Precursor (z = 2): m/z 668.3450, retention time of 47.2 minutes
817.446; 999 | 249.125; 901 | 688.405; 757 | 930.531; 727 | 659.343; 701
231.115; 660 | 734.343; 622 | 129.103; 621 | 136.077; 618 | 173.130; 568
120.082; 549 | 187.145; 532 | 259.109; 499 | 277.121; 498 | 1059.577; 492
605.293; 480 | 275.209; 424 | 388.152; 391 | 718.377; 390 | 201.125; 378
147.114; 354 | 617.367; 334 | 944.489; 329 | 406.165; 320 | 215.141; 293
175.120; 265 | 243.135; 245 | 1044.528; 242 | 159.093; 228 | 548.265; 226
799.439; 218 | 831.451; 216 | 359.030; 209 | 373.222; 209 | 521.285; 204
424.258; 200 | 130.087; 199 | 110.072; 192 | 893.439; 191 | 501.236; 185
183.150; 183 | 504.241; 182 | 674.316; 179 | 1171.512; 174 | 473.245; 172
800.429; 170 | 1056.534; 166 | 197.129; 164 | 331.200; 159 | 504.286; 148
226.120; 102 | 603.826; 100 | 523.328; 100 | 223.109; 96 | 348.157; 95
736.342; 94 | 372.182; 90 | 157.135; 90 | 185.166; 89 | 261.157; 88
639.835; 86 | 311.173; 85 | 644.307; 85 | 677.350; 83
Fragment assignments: y_1 +K = 147.114 | y_2 +K = 275.209 | y_4 +ND = 504.286 | y_5 +L = 617.367 | y_6 +A = 688.405 | y_7 +E = 817.446 | y_8 +L = 930.531 | y_9 +E = 1059.577 | y_10^2+ +F = 603.826 | b_2 +EF = 277.121 | b_3 +E = 406.165 | y_1-H2O = 129.103 | y_1-NH3 = 130.087 | y_7-H2O = 799.439 | y_7-NH3 = 800.429 | y_9-H2O^2+ = 521.285 | b_2-H2O = 259.109 | b_3-H2O = 388.152 | b_4-H2O = 501.236 | a_2 = 249.125 | parent-H2O^2+ = 659.343 | internal-EL-CO = 215.141 | internal-EL = 243.135 | internal-ELE = 372.182 | F immonium = 120.082
ID: EFELEALNDKK, 0.99
Chemical formula: C59H94N14O21 | Monoisotopic mass: 1334.6718 Da | Precursor mass error: +2.7 ppm | Share of listed intensity explained: 53% | Bonds covered: 9 of 10 | From protein: Intersectin-1 (ITSN1, Q15811) | Protein positions: 479-489 | Organism: Homo sapiens | Precursor neutral mass: 1334.675 Da

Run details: Sample: Homo sapiens. Fragment ions were generated by HCD.